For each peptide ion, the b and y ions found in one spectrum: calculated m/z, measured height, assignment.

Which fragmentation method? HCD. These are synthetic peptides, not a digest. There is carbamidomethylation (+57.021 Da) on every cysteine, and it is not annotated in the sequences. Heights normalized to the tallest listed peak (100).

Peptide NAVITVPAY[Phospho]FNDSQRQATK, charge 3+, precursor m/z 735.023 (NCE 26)
147.113 1 y1
186.087 17 b2
248.160 1 y2
285.156 43 b3
398.240 6 b4
499.287 3 b5
719.312 1 y11^2
803.357 100 y13^2
818.448 3 y7
852.891 20 y14^2
903.415 47 y15^2
959.957 54 y16^2
1009.475 16 b9
1194.586 2 y10
1605.706 2 y13

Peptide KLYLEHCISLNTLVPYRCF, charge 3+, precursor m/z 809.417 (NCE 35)
166.086 6 y1
242.186 3 b2
326.117 4 y2
371.671 16 y5^2
392.721 2 b6^2
405.250 2 b3
472.737 8 b7^2
482.218 4 y3
518.334 2 b4
529.279 5 b8^2
572.795 11 b9^2
585.292 1 y9^2
629.337 6 b10^2
645.281 8 y4
647.376 3 b5
686.358 9 b11^2
736.882 6 b12^2
742.334 100 y5
784.435 8 b6
841.403 29 y6
944.466 4 b7
954.487 12 y7
1055.534 6 y8
1057.550 6 b8
1144.582 3 b9
1169.577 6 y9
1257.666 2 b10
1282.661 1 y10
1369.693 2 y11
1371.709 1 b11

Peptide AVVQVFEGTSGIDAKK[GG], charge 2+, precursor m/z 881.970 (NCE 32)
171.113 45 b2
261.156 40 y1
270.181 29 b3
389.251 47 y2
398.240 59 b4
460.288 54 y3
497.308 22 b5
575.315 29 y4
745.420 24 y6
747.383 6 y13^2
832.452 28 y7
933.500 19 y8
990.521 62 y9
1119.564 36 y10
1266.632 100 y11
1365.701 30 y12
1493.759 9 y13

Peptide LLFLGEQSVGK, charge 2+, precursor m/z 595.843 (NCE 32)
147.113 2 y1
204.134 12 y2
227.175 71 b2
303.203 5 y3
374.244 26 b3
390.235 13 y4
409.224 3 y8^2
482.759 4 y9^2
518.293 10 y5
647.336 8 y6
704.357 100 y7
817.441 51 y8
964.510 77 y9
1077.594 8 y10

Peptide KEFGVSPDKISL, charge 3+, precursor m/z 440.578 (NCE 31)
132.102 22 y1
219.134 22 y2
258.145 25 b2
324.671 6 b6^2
336.700 100 y6^2
380.216 6 y7^2
405.213 14 b3
460.313 16 y4
462.235 63 b4
561.303 93 b5
575.340 33 y5
648.335 12 b6
672.393 58 y6
759.425 7 y7

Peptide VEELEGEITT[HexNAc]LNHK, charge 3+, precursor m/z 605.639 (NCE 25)
147.113 4 y1
229.118 100 b2
284.172 9 y2
358.161 54 b3
398.215 16 y3
471.245 22 b4
511.299 8 y4
600.288 18 b5
608.314 5 y9^2
657.309 4 b6
672.836 6 y10^2
729.378 8 y11^2
786.352 14 b7
793.899 35 y12^2
815.426 3 y5
858.420 11 y13^2
899.436 7 b8
916.473 6 y6
1000.483 2 b9
1029.557 2 y7
1215.622 2 y9

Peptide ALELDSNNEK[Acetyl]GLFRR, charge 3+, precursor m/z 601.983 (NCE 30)
175.119 3 y1
185.128 27 b2
314.171 8 b3
409.753 3 y6^2
474.275 1 y7^2
531.296 4 y8^2
588.318 5 y9^2
631.834 39 y10^2
689.347 47 y11^2
745.889 62 y12^2
810.410 100 y13^2
866.952 3 y14^2